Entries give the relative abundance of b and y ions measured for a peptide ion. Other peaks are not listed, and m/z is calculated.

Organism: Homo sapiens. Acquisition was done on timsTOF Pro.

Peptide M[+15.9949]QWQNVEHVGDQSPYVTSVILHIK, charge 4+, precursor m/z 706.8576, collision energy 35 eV
-----
> 260.197 41 (y2)
> 276.101 100 (b2)
> 312.216 56 (y5²⁺)
> 397.256 46 (y3)
> 462.181 45 (b3)
> 510.340 55 (y4)
> 535.230 21 (b8²⁺)
> 584.764 62 (b9²⁺)
> 590.239 38 (b4)
> 613.275 40 (b10²⁺)
> 623.424 74 (y5)
> 635.382 44 (y11²⁺)
> 670.788 35 (b11²⁺)
> 704.282 53 (b5)
> 722.492 47 (y6)
> 734.817 85 (b12²⁺)
> 778.333 92 (b13²⁺)
> 803.350 28 (b6)
> 809.524 96 (y7)
> 828.951 66 (y15²⁺)
> 908.391 53 (b15²⁺)
> 910.572 82 (y8)
> 1008.449 29 (b17²⁺)
> 1009.640 39 (y9)
> 1069.452 7 (b8)
> 1118.092 37 (y20²⁺)
> 1172.704 13 (y10)
> 1269.757 38 (y11)
> 1340.569 28 (b11)
-----

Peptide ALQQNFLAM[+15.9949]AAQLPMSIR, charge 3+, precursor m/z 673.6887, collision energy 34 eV
-----
> 288.203 23 (y2)
> 302.168 55 (y5²⁺)
> 313.187 41 (b3)
> 375.235 34 (y3)
> 458.258 7 (y8²⁺)
> 506.276 26 (y4)
> 555.289 33 (b5)
> 603.328 100 (y5)
> 702.357 66 (b6)
> 716.412 96 (y6)
> 732.889 18 (y13²⁺)
> 815.441 18 (b7)
> 844.471 46 (y7)
> 886.478 45 (b8)
> 915.508 68 (y8)
> 986.545 13 (y9)
> 1175.588 17 (b11)
-----

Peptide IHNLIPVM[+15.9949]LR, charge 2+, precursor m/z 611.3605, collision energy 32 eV
-----
> 251.150 52 (b2)
> 365.193 30 (b3)
> 478.277 25 (b4)
> 591.361 34 (b5)
> 631.360 100 (y5)
> 744.444 36 (y6)
> 857.528 14 (y7)
> 971.571 20 (y8)
-----

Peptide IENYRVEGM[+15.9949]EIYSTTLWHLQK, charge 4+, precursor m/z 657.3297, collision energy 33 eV
-----
> 356.200 66 (y5²⁺)
> 357.177 25 (b3)
> 388.255 41 (y3)
> 412.742 66 (y6²⁺)
> 481.241 49 (b8²⁺)
> 513.790 82 (y8²⁺)
> 520.240 77 (b4)
> 525.314 29 (y4)
> 554.758 63 (b9²⁺)
> 557.306 48 (y9²⁺)
> 638.838 57 (y10²⁺)
> 675.822 86 (b11²⁺)
> 676.341 54 (b5)
> 711.394 100 (y5)
> 757.353 58 (b12²⁺)
> 824.478 60 (y6)
> 904.452 42 (b7)
> 925.525 11 (y7)
> 1026.573 33 (y8)
> 1108.509 44 (b9)
> 1113.605 23 (y9)
> 1237.552 36 (b10)
> 1276.668 20 (y10)
-----

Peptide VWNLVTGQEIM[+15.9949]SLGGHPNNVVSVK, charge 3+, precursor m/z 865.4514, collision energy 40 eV
-----
> 286.155 54 (b2)
> 333.213 31 (y3)
> 400.198 100 (b3)
> 432.282 66 (y4)
> 513.282 66 (b4)
> 525.788 35 (y10²⁺)
> 531.350 4 (y5)
> 554.299 27 (y11²⁺)
> 612.350 43 (b5)
> 645.393 23 (y6)
> 654.357 24 (y13²⁺)
> 713.398 5 (b6)
> 727.875 11 (y14²⁺)
> 770.420 14 (b7)
> 784.417 9 (y15²⁺)
> 848.938 23 (y16²⁺)
> 856.489 20 (y8)
> 898.478 9 (b8)
> 912.967 5 (y17²⁺)
> 918.459 5 (b17²⁺)
> 941.478 44 (y18²⁺)
> 975.481 9 (b18²⁺)
> 992.002 69 (y19²⁺)
> 993.548 5 (y9)
> 1032.502 23 (b19²⁺)
> 1041.536 51 (y20²⁺)
> 1050.569 10 (y10)
> 1098.078 46 (y21²⁺)
> 1107.591 15 (y11)
> 1155.099 34 (y22²⁺)
> 1307.707 11 (y13)
-----

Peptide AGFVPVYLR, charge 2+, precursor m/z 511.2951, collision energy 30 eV
-----
> 276.134 12 (b3)
> 375.203 18 (b4)
> 451.266 9 (y3)
> 472.255 11 (b5)
> 550.335 8 (y4)
> 647.388 100 (y5)
> 746.456 32 (y6)
> 893.524 2 (y7)
> 950.546 8 (y8)
-----

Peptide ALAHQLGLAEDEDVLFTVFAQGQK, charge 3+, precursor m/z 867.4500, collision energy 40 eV
-----
> 332.193 64 (y3)
> 438.259 34 (b9²⁺)
> 460.251 57 (y4)
> 502.780 32 (b10²⁺)
> 521.283 28 (b5)
> 531.289 18 (y5)
> 560.293 40 (b11²⁺)
> 624.815 100 (b12²⁺)
> 634.367 84 (b6)
> 678.357 62 (y6)
> 682.328 71 (b13²⁺)
> 691.389 41 (b7)
> 731.862 58 (b14²⁺)
> 741.385 19 (y13²⁺)
> 777.425 40 (y7)
> 788.404 28 (b15²⁺)
> 804.473 25 (b8)
> 861.938 28 (b16²⁺)
> 875.510 6 (b9)
> 878.473 26 (y8)
> 1004.552 12 (b10)
> 1025.542 65 (y9)
> 1119.579 12 (b11)
> 1138.625 26 (y10)
> 1237.694 20 (y11)
> 1363.649 18 (b13)
> 1462.717 25 (b14)
-----

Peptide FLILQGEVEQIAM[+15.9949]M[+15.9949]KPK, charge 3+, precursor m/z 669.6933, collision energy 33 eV
-----
> 244.166 28 (y2)
> 261.160 97 (b2)
> 333.669 46 (y5²⁺)
> 372.261 26 (y3)
> 374.244 100 (b3)
> 487.328 7 (b4)
> 519.296 46 (y4)
> 554.280 35 (y9²⁺)
> 603.815 44 (y10²⁺)
> 615.386 22 (b5)
> 666.331 17 (y5)
> 668.336 27 (y11²⁺)
> 672.408 23 (b6)
> 696.847 77 (y12²⁺)
> 737.368 94 (y6)
> 760.876 39 (y13²⁺)
> 817.418 75 (y14²⁺)
> 850.453 23 (y7)
> 873.960 90 (y15²⁺)
> 900.519 18 (b8)
> 930.984 37 (b16²⁺)
> 978.511 7 (y8)
> 1107.554 40 (y9)
> 1206.622 29 (y10)
> 1392.686 13 (y12)
-----

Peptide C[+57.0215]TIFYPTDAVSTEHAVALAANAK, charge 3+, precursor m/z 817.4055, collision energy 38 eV
-----
> 262.086 48 (b2)
> 332.193 7 (y3)
> 375.170 44 (b3)
> 403.230 30 (y4)
> 474.267 26 (y5)
> 483.280 4 (y10²⁺)
> 522.238 45 (b4)
> 547.801 32 (y11²⁺)
> 587.351 17 (y6)
> 598.325 10 (y12²⁺)
> 641.841 16 (y13²⁺)
> 658.388 24 (y7)
> 685.301 29 (b5)
> 691.375 21 (y14²⁺)
> 726.894 30 (y15²⁺)
> 757.457 43 (y8)
> 784.407 16 (y16²⁺)
> 811.861 24 (b14²⁺)
> 828.494 27 (y9)
> 834.931 32 (y17²⁺)
> 883.458 100 (y18²⁺)
> 964.989 49 (y19²⁺)
> 965.553 12 (y10)
> 988.975 15 (b18²⁺)
> 1038.523 17 (y20²⁺)
> 1094.595 4 (y11)
> 1095.066 4 (y21²⁺)
> 1145.589 9 (y22²⁺)
> 1195.643 21 (y12)
> 1282.675 13 (y13)
-----